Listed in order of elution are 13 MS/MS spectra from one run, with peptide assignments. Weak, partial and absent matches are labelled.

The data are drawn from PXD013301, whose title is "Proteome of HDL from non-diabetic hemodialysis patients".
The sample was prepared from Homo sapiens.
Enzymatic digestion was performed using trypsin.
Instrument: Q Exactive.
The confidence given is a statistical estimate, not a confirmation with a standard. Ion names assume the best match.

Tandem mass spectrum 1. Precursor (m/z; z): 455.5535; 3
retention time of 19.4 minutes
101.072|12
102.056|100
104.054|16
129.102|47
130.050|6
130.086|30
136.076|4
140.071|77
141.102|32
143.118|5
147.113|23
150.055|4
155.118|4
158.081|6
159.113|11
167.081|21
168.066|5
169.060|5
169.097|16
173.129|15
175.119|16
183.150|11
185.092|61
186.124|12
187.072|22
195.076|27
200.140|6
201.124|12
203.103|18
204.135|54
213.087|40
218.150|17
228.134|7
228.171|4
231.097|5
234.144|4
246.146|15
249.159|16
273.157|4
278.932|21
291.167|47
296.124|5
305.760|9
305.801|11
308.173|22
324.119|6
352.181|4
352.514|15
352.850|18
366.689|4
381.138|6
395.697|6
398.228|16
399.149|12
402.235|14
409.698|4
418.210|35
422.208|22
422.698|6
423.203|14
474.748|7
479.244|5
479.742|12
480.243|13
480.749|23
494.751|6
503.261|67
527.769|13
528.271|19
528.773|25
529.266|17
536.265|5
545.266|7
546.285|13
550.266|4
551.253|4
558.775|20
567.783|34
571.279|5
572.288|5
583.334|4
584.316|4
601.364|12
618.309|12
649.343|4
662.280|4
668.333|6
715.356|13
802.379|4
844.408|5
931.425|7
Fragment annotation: 147.113 is y1 +K, 234.144 is y2 +S, 422.208 is y3 +M(cam), 551.253 is y4 +E, 418.210 is y6(2+) +RQ, 474.748 is y7(2+) +L, 503.261 is y8(2+) +G, 567.783 is y9(2+) +E, 618.309 is y10(2+) +T, 231.097 is b2 +ET, 129.102 is y1-H2O, 130.086 is y1-NH3, 662.280 is y5-NH3, 409.698 is y6-NH3(2+), 494.751 is y8-NH3(2+), 558.775 is y9-H2O(2+), 213.087 is b2-H2O, 399.149 is b4-H2O, 668.333 is b6-H2O, 102.056 is a1, 203.103 is a2, 101.072 is imm. Q, 104.054 is imm. M
Possible identities:
#1 ETEGLRQEM(cam)SK | outside chance
#2 ETEGLRQEMSK(cam) | outside chance
Positional isomers that this scan does not fully resolve.

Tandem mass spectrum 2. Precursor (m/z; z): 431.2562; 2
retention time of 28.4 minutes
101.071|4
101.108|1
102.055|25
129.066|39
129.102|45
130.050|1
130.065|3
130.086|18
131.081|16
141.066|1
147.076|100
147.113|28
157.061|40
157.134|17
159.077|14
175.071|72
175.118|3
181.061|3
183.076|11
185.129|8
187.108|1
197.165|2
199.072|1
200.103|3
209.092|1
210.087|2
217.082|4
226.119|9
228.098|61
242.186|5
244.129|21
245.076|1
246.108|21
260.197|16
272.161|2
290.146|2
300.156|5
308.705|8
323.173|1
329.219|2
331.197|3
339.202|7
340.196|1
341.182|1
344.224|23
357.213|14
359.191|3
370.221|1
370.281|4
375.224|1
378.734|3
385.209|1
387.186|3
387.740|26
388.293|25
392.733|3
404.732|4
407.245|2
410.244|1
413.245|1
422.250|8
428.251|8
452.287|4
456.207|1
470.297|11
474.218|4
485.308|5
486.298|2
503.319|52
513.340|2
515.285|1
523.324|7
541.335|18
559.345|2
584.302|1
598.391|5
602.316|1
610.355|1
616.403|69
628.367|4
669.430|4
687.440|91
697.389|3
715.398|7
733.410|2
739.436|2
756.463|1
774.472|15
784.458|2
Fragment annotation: 147.113 is y1 +K, 260.197 is y2 +L, 388.293 is y3 +K, 503.319 is y4 +D, 616.403 is y5 +L, 308.705 is y5(2+), 687.440 is y6 +A, 344.224 is y6(2+), 774.472 is y7 +S, 387.740 is y7(2+), 175.071 is b2 +SS, 246.108 is b3 +A, 359.191 is b4 +L, 474.218 is b5 +D, 602.316 is b6 +K, 715.398 is b7 +L, 129.102 is y1-H2O, 130.086 is y1-NH3, 242.186 is y2-H2O, 370.281 is y3-H2O, 485.308 is y4-H2O, 598.391 is y5-H2O, 669.430 is y6-H2O, 756.463 is y7-H2O, 378.734 is y7-H2O(2+), 157.061 is b2-H2O, 228.098 is b3-H2O, 341.182 is b4-H2O, 456.207 is b5-H2O, 584.302 is b6-H2O, 697.389 is b7-H2O, 147.076 is a2, 331.197 is a4, 422.250 is prec-H2O(2+), 131.081 is internal SA-CO, 141.066 is internal SA-H2O, 157.134 is internal AL-CO, 159.077 is internal SA, 185.129 is internal AL, 244.129 is internal DK, 272.161 is internal SAL, 300.156 is internal ALD, 357.213 is internal LDK, 387.186 is internal SALD, 428.251 is internal ALDK, 470.297 is internal LDKL, 101.108 is imm. K
Possible identities:
#1 SSALDKLK | secure

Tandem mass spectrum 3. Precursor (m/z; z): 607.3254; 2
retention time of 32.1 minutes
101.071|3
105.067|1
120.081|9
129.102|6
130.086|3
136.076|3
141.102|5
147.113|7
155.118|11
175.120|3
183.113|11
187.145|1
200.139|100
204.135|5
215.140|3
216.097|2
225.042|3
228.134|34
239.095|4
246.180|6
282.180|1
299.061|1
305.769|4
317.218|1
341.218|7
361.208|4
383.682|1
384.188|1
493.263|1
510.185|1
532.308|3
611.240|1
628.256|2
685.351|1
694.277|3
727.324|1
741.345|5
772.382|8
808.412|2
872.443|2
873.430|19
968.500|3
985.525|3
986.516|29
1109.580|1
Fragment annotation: 147.113 is y1 +K, 246.180 is y2 +V, 361.208 is y3 +D, 685.351 is y6 +NN(-nh3)I, 772.382 is y7 +S, 873.430 is y8 +T, 986.516 is y9 +L, 228.134 is b2 +NI, 341.218 is b3 +L, 129.102 is y1-H2O, 130.086 is y1-NH3, 968.500 is y9-H2O, 200.139 is a2, 187.145 is internal LT-CO, 215.140 is internal LT
Possible identities:
#1 NILTSNN(-nh3)IDVK | outside chance
#2 NILTSN(-nh3)NIDVK | outside chance
Positional isomers that this scan does not fully resolve.

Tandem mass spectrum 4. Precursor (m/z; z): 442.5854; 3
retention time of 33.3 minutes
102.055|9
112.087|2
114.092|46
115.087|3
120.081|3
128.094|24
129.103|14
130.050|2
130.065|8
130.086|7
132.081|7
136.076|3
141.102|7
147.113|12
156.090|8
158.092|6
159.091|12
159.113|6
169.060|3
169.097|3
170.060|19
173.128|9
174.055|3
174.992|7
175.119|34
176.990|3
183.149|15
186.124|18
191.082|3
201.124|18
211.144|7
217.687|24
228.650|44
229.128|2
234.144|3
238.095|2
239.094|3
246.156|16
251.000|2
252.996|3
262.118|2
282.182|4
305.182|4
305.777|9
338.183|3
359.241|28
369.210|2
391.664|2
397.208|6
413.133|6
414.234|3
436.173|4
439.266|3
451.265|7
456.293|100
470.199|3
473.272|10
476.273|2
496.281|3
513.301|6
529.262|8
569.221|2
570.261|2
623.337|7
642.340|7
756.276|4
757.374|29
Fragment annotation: 175.119 is y1 +R, 246.156 is y2 +A, 359.241 is y3 +L, 456.293 is y4 +P, 228.650 is y4(2+), 414.234 is b3 +(cam)-DLK, 513.301 is b4 +V, 642.340 is b5 +E, 757.374 is b6 +D, 158.092 is y1-NH3, 229.128 is y2-NH3, 439.266 is y4-NH3, 397.208 is b3-NH3, 496.281 is b4-NH3, 183.149 is internal IP-CO, 211.144 is internal IP, 282.182 is internal PLA, 102.055 is imm. E, 112.087 is imm. R-NH3
Possible identities:
#1 (cam)-DLKVEDIPLAR | uncertain
#2 DLK(cam)VEDIPLAR | outside chance
#3 D(cam)LKVEDIPLAR | outside chance
Positional isomers that this scan does not fully resolve.

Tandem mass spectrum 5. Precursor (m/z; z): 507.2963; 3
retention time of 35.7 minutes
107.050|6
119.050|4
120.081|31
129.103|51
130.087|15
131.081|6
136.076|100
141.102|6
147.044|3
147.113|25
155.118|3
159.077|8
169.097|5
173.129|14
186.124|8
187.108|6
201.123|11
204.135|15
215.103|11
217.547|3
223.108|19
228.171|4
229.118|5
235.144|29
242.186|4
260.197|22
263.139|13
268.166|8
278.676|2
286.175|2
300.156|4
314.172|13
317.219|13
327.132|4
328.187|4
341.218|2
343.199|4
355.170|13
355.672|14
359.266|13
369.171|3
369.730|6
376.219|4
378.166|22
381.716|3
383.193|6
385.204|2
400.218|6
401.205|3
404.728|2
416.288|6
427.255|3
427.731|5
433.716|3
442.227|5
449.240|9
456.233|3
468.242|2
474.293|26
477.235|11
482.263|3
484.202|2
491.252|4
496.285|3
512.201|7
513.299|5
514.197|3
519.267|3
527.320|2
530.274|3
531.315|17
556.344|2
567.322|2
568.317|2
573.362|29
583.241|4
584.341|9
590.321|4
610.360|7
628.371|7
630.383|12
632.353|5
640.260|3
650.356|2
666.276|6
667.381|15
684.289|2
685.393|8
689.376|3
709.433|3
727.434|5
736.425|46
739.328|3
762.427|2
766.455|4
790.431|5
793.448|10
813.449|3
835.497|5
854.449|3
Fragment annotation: 147.113 is y1 +K, 260.197 is y2 +L, 359.266 is y3 +V, 474.293 is y4 +D, 573.362 is y5 +V, 736.425 is y6 +Y, 835.497 is y7 +V, 400.218 is b3 +(cam)-VKD, 513.299 is b4 +L, 584.341 is b5 +A, 685.393 is b6 +T, 343.199 is b6(2+), 130.087 is y1-NH3, 242.186 is y2-H2O, 268.166 is b2-NH3, 383.193 is b3-NH3, 667.381 is b6-H2O, 129.103 is a1, 556.344 is a5, 173.129 is internal TV-CO, 187.108 is internal VD-CO, 201.123 is internal TV, 215.103 is internal VD, 229.118 is internal DL, 235.144 is internal VY-CO, 263.139 is internal VY, 286.175 is internal LAT, 300.156 is internal DLA, 314.172 is internal VDV, 328.187 is internal DVL, 378.166 is internal YVD, 401.205 is internal DLAT, 427.255 is internal VDVL, 477.235 is internal VYVD, 136.076 is imm. Y
Possible identities:
#1 (cam)-VKDLATVYVDVLK | uncertain
#2 VKD(cam)LATVYVDVLK | outside chance
#3 VK(cam)DLATVYVDVLK | outside chance
Positional isomers that this scan does not fully resolve.

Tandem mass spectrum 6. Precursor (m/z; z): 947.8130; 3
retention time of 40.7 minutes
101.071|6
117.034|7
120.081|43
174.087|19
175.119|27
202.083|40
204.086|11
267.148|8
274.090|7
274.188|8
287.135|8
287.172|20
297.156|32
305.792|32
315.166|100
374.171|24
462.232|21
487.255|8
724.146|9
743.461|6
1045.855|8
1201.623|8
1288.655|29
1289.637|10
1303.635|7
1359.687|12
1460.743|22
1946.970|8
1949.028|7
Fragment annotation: 175.119 is y1 +R, 274.188 is y2 +V, 743.461 is y6, 1201.623 is y10, 1288.655 is y11 +S, 1359.687 is y12 +A, 1460.743 is y13 +T, 1946.970 is y17, 202.083 is b2 +NS, 315.166 is b3 +L, 462.232 is b4 +F, 297.156 is b3-H2O, 174.087 is a2, 287.172 is a3, 287.135 is internal SAQ, 374.171 is internal PFE, 487.255 is internal PFEI, 101.071 is imm. Q, 120.081 is imm. F
Possible identities:
#1 NSLFFSAQPFEITASTNNEGNLK(cam)VR | outside chance

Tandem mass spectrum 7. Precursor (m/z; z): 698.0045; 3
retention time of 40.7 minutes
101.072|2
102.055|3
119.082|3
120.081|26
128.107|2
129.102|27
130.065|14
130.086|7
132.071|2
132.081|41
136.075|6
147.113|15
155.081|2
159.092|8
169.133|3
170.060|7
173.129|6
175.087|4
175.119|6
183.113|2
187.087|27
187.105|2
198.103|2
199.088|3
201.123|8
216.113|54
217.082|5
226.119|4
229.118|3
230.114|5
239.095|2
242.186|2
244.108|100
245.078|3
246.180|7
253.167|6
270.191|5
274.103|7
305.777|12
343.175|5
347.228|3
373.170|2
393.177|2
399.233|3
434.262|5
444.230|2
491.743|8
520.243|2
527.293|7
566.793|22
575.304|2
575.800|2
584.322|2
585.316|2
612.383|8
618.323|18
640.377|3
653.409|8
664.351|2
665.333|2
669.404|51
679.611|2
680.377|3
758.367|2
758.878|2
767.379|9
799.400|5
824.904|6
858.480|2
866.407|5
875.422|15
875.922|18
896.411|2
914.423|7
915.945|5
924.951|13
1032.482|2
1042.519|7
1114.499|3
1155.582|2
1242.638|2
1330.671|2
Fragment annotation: 147.113 is y1 +K, 246.180 is y2 +V, 347.228 is y3 +T, 434.262 is y4 +S, 799.400 is y6 +YW(ox), 914.423 is y7 +D, 1042.519 is y8 +K, 1155.582 is y9 +L, 1242.638 is y10 +S, 665.333 is y11(2+) +S, 767.379 is y13(2+) +GF, 824.904 is y14(2+) +D, 875.422 is y15(2+) +T, 924.951 is y16(2+) +V, 244.108 is b2 +GW, 343.175 is b3 +V, 444.230 is b4 +T, 129.102 is y1-H2O, 130.086 is y1-NH3, 618.323 is y5-H2O, 896.411 is y7-H2O, 758.367 is y13-H2O(2+), 758.878 is y13-NH3(2+), 866.407 is y15-H2O(2+), 915.945 is y16-H2O(2+), 1032.482 is b10-H2O, 216.113 is a2, 173.129 is internal VT-CO, 183.113 is internal VT-H2O, 201.123 is internal VT, 217.082 is internal TD, 242.186 is internal LK, 274.103 is internal TDG, 373.170 is internal VTDG, 120.081 is imm. F, 136.075 is imm. Y, 159.092 is imm. W, 875.922 is y15(2+)+i
Possible identities:
#1 GWVTDGFSSLKDYW(ox)STVK | favoured

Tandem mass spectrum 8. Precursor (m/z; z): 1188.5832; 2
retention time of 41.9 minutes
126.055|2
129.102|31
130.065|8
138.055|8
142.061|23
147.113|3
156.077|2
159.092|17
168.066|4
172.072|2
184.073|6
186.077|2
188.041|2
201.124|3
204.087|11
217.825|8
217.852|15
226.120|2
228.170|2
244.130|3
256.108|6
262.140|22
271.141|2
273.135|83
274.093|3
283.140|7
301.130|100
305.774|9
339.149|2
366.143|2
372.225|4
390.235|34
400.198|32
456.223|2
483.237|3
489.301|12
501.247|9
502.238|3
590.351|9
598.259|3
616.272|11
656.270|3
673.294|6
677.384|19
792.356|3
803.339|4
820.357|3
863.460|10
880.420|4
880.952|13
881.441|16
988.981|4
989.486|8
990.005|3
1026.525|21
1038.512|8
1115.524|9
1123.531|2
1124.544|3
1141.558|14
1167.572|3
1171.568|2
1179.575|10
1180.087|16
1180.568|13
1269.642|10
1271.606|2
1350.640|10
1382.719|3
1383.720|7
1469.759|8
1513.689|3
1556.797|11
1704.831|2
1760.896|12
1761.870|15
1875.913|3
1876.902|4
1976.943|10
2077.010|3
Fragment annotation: 147.113 is y1 +K, 262.140 is y2 +D, 390.235 is y3 +K, 489.301 is y4 +V, 590.351 is y5 +T, 677.384 is y6 +S, 863.460 is y7 +W, 1026.525 is y8 +Y, 1141.558 is y9 +D, 1269.642 is y10 +K, 1382.719 is y11 +L, 1469.759 is y12 +S, 1556.797 is y13 +S, 1760.896 is y15 +GF, 880.952 is y15(2+), 1875.913 is y16 +D, 1976.943 is y17 +T, 988.981 is y17(2+), 1038.512 is y18(2+) +V, 301.130 is b2 +(cam)-GW, 400.198 is b3 +V, 501.247 is b4 +T, 616.272 is b5 +D, 673.294 is b6 +G, 820.357 is b7 +F, 1350.640 is b12, 1513.689 is b13 +Y, 1115.524 is b19(2+), 129.102 is y1-H2O, 244.130 is y2-H2O, 372.225 is y3-H2O, 1123.531 is y9-H2O, 483.237 is b4-H2O, 598.259 is b5-H2O, 273.135 is a2, 1179.575 is prec-H2O(2+), 201.124 is internal VT, 228.170 is internal VK, 159.092 is imm. W, 989.486 is y17(2+)+i, 1876.902 is y16+i
Possible identities:
#1 (cam)-GWVTDGFSSLKDYWSTVKDK | uncertain

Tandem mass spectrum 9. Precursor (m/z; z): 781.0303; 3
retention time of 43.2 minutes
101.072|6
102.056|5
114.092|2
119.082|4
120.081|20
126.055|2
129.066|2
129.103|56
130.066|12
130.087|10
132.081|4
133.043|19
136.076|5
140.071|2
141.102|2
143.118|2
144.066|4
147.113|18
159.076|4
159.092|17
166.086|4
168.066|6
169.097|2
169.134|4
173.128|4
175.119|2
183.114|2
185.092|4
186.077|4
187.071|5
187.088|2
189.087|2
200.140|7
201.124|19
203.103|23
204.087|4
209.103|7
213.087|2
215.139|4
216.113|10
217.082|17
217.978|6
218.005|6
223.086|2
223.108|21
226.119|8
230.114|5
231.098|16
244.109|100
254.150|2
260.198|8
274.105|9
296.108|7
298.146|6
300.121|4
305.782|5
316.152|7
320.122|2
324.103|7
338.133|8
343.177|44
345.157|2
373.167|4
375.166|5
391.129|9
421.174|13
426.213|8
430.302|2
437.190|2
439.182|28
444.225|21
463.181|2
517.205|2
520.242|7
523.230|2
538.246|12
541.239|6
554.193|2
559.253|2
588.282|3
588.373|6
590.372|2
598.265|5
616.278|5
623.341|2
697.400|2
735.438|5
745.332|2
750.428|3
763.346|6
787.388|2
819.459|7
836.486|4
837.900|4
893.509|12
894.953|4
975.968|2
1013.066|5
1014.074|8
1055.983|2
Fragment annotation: 147.113 is y1 +K, 260.198 is y2 +L, 430.302 is y4 +GL, 588.373 is y6 +GT, 735.438 is y7 +F, 836.486 is y8 +T, 893.509 is y9 +G, 787.388 is y15(2+), 837.900 is y16(2+) +T, 975.968 is y18(2+) +YI, 1055.983 is y19(2+) +C(cam), 231.098 is b2 +TE, 391.129 is b3 +C(cam), 554.193 is b4 +Y, 129.103 is y1-H2O, 130.087 is y1-NH3, 819.459 is y8-NH3, 213.087 is b2-H2O, 203.103 is a2, 345.157 is internal TGW, 101.072 is imm. Q, 102.056 is imm. E, 120.081 is imm. F, 133.043 is imm. C(cam), 136.076 is imm. Y, 159.092 is imm. W
Possible identities:
#1 TEC(cam)YITGWGETQGTFGTGLLK and a sodium ion in place of a proton (+21.982 Da), position not fixed by the fragments | probable

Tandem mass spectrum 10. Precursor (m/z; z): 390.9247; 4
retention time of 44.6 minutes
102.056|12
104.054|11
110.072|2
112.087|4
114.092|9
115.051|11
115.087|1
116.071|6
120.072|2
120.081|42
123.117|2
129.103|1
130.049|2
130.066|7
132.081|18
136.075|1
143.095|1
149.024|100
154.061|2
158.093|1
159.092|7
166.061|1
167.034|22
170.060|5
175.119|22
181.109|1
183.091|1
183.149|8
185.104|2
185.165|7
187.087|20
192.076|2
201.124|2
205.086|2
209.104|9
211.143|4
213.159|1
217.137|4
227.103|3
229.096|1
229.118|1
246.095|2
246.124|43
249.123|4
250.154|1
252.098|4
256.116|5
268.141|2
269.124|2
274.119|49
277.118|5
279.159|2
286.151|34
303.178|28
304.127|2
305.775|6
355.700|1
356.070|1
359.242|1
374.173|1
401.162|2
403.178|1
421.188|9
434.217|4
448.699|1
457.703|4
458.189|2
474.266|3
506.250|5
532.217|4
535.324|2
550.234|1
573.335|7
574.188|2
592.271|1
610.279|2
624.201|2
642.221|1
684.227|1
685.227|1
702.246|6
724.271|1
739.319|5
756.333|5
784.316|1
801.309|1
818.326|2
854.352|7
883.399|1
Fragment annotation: 175.119 is y1 +R, 303.178 is y2 +Q, 434.217 is y3 +M, 702.246 is y5 +E(al)D, 801.309 is y6 +V, 401.162 is y6(2+), 457.703 is y7(2+) +L, 274.119 is b2 +SW, 421.188 is b3 +F, 550.234 is b4 +E, 158.093 is y1-NH3, 286.151 is y2-NH3, 685.227 is y5-NH3, 448.699 is y7-H2O(2+), 403.178 is b3-H2O, 532.217 is b4-H2O, 246.124 is a2, 183.149 is internal PL-CO, 185.165 is internal LV-CO, 211.143 is internal PL, 213.159 is internal LV, 227.103 is internal EP, 249.123 is internal FE-CO, 277.118 is internal FE, 374.173 is internal FEP, 102.056 is imm. E, 104.054 is imm. M, 112.087 is imm. R-NH3, 120.081 is imm. F, 159.092 is imm. W
Possible identities:
#1 SWFEPLVEDMQR and an aluminium ion in place of three protons (+23.958 Da), position not fixed by the fragments | probable

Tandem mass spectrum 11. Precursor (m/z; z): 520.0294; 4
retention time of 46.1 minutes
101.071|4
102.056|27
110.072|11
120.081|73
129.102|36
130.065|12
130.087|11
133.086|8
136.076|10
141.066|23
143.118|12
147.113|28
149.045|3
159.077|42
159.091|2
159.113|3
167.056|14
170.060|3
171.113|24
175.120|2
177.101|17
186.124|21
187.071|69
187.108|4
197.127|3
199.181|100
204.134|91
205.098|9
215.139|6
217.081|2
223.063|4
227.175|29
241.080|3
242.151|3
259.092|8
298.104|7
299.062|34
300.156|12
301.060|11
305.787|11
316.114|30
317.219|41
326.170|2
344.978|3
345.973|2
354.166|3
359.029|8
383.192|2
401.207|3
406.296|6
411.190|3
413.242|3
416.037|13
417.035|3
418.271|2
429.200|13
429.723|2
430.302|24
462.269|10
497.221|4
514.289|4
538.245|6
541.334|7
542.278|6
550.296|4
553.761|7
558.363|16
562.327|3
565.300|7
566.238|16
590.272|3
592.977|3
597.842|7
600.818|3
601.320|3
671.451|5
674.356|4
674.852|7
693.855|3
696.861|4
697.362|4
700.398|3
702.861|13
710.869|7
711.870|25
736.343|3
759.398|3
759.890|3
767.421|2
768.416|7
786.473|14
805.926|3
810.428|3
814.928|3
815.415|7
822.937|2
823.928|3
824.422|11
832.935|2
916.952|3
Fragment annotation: no assignments
Possible identities: unidentified

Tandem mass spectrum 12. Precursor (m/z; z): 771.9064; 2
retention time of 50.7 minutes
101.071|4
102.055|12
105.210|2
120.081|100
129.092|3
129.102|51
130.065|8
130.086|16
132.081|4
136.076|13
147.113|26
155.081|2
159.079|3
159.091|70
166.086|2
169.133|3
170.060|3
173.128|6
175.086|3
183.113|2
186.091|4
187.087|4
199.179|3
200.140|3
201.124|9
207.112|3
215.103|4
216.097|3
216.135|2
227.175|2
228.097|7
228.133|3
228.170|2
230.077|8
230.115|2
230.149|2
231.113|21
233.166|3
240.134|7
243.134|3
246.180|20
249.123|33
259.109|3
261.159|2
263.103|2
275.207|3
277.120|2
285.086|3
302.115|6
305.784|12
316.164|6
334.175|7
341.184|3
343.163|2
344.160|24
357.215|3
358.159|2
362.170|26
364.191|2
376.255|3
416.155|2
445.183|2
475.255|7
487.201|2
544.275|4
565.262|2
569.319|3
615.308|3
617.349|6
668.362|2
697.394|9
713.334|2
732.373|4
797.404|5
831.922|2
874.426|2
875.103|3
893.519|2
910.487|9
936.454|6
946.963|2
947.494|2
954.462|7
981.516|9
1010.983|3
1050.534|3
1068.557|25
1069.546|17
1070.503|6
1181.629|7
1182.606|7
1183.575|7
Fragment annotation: 147.113 is y1 +K, 275.207 is y2 +K, 376.255 is y3 +T, 668.362 is y5 +EY, 797.404 is y6 +E, 910.487 is y7 +L, 981.516 is y8 +A, 1068.557 is y9 +S, 1181.629 is y10 +L, 215.103 is b2 +(fo)-VS, 362.170 is b3 +F, 475.255 is b4 +L, 129.102 is y1-H2O, 130.086 is y1-NH3, 1050.534 is y9-H2O, 344.160 is b3-H2O, 544.275 is b5-H2O, 615.308 is b6-H2O, 334.175 is a3, 102.055 is imm. E, 120.081 is imm. F, 136.076 is imm. Y
Possible identities:
#1 (fo)-VSFLSALEEYTKK | uncertain
#2 VS(fo)FLSALEEYTKK | uncertain
Positional isomers that this scan does not fully resolve.

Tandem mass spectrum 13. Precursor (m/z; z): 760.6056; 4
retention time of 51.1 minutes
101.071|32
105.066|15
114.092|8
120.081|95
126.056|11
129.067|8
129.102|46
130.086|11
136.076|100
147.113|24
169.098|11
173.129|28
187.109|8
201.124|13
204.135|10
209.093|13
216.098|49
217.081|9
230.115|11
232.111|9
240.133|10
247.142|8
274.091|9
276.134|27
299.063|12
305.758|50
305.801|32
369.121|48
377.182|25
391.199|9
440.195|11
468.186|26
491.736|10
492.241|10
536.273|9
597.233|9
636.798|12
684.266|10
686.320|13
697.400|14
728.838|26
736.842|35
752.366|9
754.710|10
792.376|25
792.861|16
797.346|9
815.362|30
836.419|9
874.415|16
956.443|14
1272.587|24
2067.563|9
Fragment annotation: 147.113 is y1 +K, 536.273 is y4 +LM(ox)E, 836.419 is y6 +K(cam)D, 1272.587 is y10, 636.798 is y10(2+), 686.320 is y11(2+) +V, 736.842 is y12(2+) +T, 874.415 is y14(2+) +FQ, 815.362 is b7, 129.102 is y1-H2O, 130.086 is y1-NH3, 792.376 is y13-NH3(2+), 209.093 is b2-H2O, 369.121 is b3-H2O, 468.186 is b4-H2O, 597.233 is b5-H2O, 684.266 is b6-H2O, 797.346 is b7-H2O, 169.098 is internal VS-H2O, 173.129 is internal SL-CO, 187.109 is internal VS, 201.124 is internal SL, 216.098 is internal SQ, 217.081 is internal ES, 230.115 is internal QT, 276.134 is internal FQ, 377.182 is internal FQT, 101.071 is imm. Q, 120.081 is imm. F, 136.076 is imm. Y
Possible identities:
#1 EPC(cam)VESLVSQYFQTVTDYGK(cam)DLM(ox)EK | outside chance
#2 EPC(cam)VESLVSQYFQTVTD(cam)YGKDLM(ox)EK | outside chance
#3 EPC(cam)VESLVSQYFQTVTDYGKD(cam)LM(ox)EK | outside chance
Positional isomers that this scan does not fully resolve.